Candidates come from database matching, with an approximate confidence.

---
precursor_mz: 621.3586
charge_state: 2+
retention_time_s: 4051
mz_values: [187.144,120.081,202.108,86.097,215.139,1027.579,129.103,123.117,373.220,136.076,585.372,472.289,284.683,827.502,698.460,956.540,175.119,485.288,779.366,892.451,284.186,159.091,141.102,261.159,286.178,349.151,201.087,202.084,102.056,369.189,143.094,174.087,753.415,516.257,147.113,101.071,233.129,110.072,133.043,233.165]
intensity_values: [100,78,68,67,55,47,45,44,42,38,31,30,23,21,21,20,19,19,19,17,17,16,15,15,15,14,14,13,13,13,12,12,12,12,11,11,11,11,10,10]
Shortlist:
* TLAEELLVPTR (very high, 99%)
Modifications: none | Formula: C55H96N14O18 | Mass error: -0.0 ppm | Species: Ectocarpus siliculosus | Residues whose order the peaks leave open: T1-L2, P9-T10
Fragment matches:
  86.097 imm. L/I
  102.056 imm. E
  175.119 y1
  187.144 a2
  201.087 int(AE)
  215.139 b2
  284.186 y5-H2O++
  286.178 b3
  373.220 y3
  472.289 y4
  585.372 y5
  698.460 y6
  827.502 y7
  956.540 y8
  1027.579 y9

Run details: Species of origin: Ectocarpus siliculosus. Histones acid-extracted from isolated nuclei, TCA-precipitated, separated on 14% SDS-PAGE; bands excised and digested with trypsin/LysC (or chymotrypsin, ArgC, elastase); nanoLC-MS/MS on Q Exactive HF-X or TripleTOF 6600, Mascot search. Recorded for this sample: strain: Ec32; material: histones from isolated nuclei; extract: acid-extracted histones, SDS-PAGE gel band, protease digest. Protein cleavage by trypsin. Instrument: Q Exactive HF-X; fragmentation: HCD.